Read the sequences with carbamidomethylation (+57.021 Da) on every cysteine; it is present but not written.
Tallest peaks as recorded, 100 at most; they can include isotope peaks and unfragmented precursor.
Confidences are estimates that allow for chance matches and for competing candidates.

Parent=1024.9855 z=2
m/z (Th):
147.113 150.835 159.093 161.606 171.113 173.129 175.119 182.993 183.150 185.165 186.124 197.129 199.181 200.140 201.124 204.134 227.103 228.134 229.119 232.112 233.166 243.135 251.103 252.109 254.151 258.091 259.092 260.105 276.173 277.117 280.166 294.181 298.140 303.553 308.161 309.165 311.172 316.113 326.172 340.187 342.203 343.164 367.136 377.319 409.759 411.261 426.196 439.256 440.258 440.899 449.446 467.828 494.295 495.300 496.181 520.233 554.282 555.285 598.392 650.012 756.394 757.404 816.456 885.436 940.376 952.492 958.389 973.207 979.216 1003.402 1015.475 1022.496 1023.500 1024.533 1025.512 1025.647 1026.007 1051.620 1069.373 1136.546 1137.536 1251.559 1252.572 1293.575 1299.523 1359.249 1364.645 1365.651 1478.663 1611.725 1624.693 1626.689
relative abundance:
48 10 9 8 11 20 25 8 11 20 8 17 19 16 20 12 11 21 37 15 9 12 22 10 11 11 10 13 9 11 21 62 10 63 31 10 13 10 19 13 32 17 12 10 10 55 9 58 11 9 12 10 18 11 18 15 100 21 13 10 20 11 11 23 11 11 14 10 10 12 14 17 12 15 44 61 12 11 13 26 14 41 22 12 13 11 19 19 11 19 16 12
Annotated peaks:
| m/z | ion |
|---|---|
| 147.113 | y1 |
| 276.173 | y2-H2O |
| 294.181 | y2 |
| 308.161 | b3-H2O |
| 309.165 | b3-H2O isotope |
| 326.172 | b3 |
| 342.203 | internal-LID |
| 343.164 | internal-IDN |
| 367.136 | internal-DNH |
| 411.261 | a4 |
| 439.256 | b4 |
| 440.258 | b4 isotope |
| 494.295 | y4 |
| 495.300 | y4 isotope |
| 496.181 | internal-DNHE |
| 554.282 | b5 |
| 555.285 | b5 isotope |
| 756.394 | y6 |
| 757.404 | y6 isotope |
| 885.436 | y7 |
| 1022.496 | y8 |
| 1023.500 | y8 isotope |
| 1136.546 | y9 |
| 1251.559 | y10 |
| 1252.572 | y10 isotope |
| 1293.575 | b11 |
| 1364.645 | y11 |
| 1365.651 | y11 isotope |
| 1478.663 | y12-NH3 |
| 1624.693 | b14-H2O |
Interpretation: [Gln->pyro-Glu]-QTLIDMIDNHEFDSLFK
ID confidence: 99%
Intensity explained: 45%
Observed mass: 2047.956 Da

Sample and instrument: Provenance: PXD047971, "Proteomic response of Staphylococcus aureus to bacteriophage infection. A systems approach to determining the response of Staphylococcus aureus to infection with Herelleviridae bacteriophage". The biological source of the sample is Staphylococcus aureus. Proteolytic enzyme: trypsin. Tandem mass spectra were obtained on Q Exactive HF.